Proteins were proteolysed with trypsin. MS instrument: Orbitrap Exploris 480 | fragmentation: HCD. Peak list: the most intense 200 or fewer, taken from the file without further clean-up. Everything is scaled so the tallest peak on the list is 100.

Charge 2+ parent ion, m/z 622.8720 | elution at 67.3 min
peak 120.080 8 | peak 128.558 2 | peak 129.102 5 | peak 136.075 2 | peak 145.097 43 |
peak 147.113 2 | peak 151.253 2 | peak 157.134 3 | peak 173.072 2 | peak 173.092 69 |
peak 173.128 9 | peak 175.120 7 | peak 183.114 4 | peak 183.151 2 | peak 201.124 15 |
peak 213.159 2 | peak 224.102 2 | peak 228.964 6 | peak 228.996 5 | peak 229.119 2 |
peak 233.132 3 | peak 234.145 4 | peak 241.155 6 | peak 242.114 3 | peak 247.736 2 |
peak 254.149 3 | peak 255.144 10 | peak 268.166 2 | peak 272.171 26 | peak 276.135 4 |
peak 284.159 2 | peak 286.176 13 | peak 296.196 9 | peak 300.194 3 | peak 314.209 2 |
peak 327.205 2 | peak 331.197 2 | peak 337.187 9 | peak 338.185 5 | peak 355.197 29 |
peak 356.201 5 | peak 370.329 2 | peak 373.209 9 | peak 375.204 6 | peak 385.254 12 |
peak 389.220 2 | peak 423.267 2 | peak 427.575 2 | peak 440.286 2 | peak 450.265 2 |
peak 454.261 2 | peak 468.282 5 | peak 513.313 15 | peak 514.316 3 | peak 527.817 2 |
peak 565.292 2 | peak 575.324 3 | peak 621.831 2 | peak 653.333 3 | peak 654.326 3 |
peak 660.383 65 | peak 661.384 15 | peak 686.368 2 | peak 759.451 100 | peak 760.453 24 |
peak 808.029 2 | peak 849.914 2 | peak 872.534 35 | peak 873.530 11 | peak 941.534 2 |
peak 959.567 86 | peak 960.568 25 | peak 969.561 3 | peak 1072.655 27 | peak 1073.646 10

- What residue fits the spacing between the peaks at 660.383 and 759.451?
  Gap: 99.068 | Match: valine (V) | Residue mass: 99.068

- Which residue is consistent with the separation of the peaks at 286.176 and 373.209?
  The gap is 87.033, which matches serine (S), residue mass 87.032.

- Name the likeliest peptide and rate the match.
  TALSIVFQIPR
Certainty: 0.99
Alternatives: none in contention

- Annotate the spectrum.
  - 175.120: y1
- 272.171: y2
- 385.254: y3
- 513.313: y4
- 660.383: y5
- 759.451: y6
- 872.534: y7
- 959.567: y8
- 1072.655: y9
- 173.092: b2
- 286.176: b3
- 373.209: b4
- 255.144: y2-17
- 268.166: b3-18
- 355.197: b4-18
- 468.282: b5-18
- 145.097: a2
- 173.128: int LS-28
- 183.114: int LS-18
- 201.124: int LS
- 213.159: int IV
- 276.135: int FQ
- 296.196: int LSI-18
- 300.194: int SIV
- 314.209: int LSI
- 375.204: int VFQ
- 389.220: int FQI
- 120.080: immonium F
- 356.201: b4-18 isotope
- 514.316: y4 isotope
- 661.384: y5 isotope
- 760.453: y6 isotope
- 873.530: y7 isotope
- 960.568: y8 isotope

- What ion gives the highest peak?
  The peak at m/z 759.451 is assigned to y6, which represents the last 6 residues (VFQIPR), charge 1+.

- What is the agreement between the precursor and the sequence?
  With a calculated m/z of 622.8717, the error comes to +0.5 ppm.

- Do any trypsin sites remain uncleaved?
  No site was missed.

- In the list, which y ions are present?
  y1, y2, y3, y4, y5, y6, y7, y8 and y9.